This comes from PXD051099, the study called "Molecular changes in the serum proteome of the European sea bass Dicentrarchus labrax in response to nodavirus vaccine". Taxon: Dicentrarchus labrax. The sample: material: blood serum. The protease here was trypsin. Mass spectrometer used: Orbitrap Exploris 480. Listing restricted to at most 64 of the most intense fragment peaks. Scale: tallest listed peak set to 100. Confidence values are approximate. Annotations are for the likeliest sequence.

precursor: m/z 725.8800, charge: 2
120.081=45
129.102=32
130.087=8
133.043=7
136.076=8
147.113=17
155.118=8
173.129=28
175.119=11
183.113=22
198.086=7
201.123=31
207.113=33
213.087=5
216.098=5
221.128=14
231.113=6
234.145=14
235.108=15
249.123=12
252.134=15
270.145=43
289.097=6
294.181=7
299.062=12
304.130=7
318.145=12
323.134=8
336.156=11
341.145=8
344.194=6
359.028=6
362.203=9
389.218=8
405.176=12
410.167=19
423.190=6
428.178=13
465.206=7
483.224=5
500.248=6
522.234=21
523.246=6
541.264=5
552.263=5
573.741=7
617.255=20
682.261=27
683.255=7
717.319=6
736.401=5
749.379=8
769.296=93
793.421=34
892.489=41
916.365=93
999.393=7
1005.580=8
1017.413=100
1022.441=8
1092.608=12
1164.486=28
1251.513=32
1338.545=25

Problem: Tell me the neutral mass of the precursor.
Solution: By the relation M = (m/z − 1.00728) × 2, M is 1449.745 Da.

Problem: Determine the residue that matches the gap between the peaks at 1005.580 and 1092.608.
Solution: The gap comes to 87.028. The residue that fits is serine (S), residue mass 87.032.

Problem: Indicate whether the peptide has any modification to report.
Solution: None to report.

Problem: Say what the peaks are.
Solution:
ion	m/z
y1 +K	147.113
y2 +F	294.181
y6	736.401
y7 +G	793.421
y8 +V	892.489
y9 +I	1005.580
y10 +S	1092.608
y1-H2O	129.102
y1-NH3	130.087
b2-H2O	213.087
b3-H2O	341.145
b4-H2O	428.178
b5-H2O	541.264
immonium F	120.081

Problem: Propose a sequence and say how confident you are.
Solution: ETQSIVGSQQVFK
Est. probability: 0.99
Likely co-fragmented peptide: LSSFTFSC(+57.02)C(+57.02)QSK, charge 2, m/z 726.32; its peaks: b2 201.123, y2 234.145, y3 362.203, y4 522.234, y5 682.261, y6 769.296, y7 916.365, y8 1017.413, y9 1164.486, y10 1251.513, y11 1338.545